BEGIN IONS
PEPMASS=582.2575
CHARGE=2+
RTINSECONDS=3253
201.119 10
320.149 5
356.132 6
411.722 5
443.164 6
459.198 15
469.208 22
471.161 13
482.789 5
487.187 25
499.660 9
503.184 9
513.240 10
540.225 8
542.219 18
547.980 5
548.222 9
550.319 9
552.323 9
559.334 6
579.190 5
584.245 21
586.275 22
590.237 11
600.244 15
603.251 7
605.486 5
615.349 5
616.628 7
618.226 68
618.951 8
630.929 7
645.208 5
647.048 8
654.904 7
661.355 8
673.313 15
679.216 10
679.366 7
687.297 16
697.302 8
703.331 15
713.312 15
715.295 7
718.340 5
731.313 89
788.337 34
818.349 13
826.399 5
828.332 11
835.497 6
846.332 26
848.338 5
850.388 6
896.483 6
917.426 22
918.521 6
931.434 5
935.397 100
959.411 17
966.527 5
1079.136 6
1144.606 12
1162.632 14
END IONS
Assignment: DLFDSHMLW
Certainty: 99%
Competing matches: none in contention
PTMs: none
Monoisotopic mass: 1162.5117 Da
Precursor mass error: -9.7 ppm
Matched intensity: 38%
Bonds covered: 7 of 8
Taxon: Homo sapiens
Observed mass: 1162.500 Da
Order taken from the database: D1-L2
Ion assignments: 201.119 (a2), 356.132 (int(SHM)), 459.198 (y7-H2O^2), 471.161 (int(DSHM)), 487.187 (int(FDSH)), 586.275 (y4), 673.313 (y5), 687.297 (a6), 697.302 (b6-H2O), 715.295 (b6), 788.337 (y6), 818.349 (a7), 828.332 (b7-H2O), 846.332 (b7), 931.434 (a8), 935.397 (y7), 959.411 (b8)

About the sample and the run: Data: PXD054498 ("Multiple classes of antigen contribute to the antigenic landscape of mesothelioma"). The sample was sourced from Homo sapiens. The analysis was done without digesting the sample with a protease. Note that the instrument was Bruker Daltonics timsTOF series.